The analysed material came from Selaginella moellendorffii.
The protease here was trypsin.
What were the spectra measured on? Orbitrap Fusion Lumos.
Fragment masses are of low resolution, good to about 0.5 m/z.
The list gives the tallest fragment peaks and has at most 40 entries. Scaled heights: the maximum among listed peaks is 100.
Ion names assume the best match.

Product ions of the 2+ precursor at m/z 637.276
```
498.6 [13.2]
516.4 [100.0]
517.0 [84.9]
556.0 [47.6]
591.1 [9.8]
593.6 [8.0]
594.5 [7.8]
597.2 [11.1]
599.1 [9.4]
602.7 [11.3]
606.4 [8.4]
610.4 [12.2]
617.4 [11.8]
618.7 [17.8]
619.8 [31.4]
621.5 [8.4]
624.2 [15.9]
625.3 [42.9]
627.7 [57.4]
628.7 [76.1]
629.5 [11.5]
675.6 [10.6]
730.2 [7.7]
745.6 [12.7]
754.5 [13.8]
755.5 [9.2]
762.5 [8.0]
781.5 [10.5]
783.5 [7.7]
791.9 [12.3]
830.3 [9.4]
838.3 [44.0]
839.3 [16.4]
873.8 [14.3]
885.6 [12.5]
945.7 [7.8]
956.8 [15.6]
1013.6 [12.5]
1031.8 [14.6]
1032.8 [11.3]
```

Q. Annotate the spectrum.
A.
y6 754.5
y7 885.6
y8 1013.6
y9++ 556.0
parent-H2O++ 628.7

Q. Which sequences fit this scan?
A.
1) YPQMYEDAEK - 98%

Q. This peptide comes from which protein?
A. Glutathione S-transferase 3, mitochondrial (SELMODRAFT_447093, D8SWM9), residues 76 to 85 (other genes whose proteins hold it: 1).